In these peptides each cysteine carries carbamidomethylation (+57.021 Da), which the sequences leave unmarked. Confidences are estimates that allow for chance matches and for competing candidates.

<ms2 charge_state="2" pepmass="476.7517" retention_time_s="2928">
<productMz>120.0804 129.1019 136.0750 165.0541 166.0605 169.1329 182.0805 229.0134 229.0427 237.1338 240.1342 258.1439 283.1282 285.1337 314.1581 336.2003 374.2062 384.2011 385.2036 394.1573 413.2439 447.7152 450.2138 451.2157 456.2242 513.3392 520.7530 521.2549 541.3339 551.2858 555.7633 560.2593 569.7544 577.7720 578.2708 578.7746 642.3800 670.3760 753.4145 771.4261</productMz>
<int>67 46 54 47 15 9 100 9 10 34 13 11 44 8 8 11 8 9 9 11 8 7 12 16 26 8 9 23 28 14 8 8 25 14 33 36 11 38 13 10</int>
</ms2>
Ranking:
1. KELGLETY, moderate
2. KELGIETY, very weak
I/L variants: identical fragment masses.
Fragment matches for the first candidate: y_1 182.0805 | imm. Y 136.0750 | y_2 283.1282 | b_6 670.3760 | b_5 541.3339 | b_2-H2O 240.1342 | b_7-H2O 753.4145 | a_6 642.3800 | y_3-H2O 394.1573 | b_2 258.1439 | b_7 771.4261 | a_5 513.3392

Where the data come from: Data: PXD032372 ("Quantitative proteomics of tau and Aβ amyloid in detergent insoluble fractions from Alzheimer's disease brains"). Organism: Homo sapiens. Experimental condition: material: frontal cortex; clinical group: Alzheimer's disease. Digestion enzyme: Lys-N. Acquisition: HCD on Orbitrap Eclipse.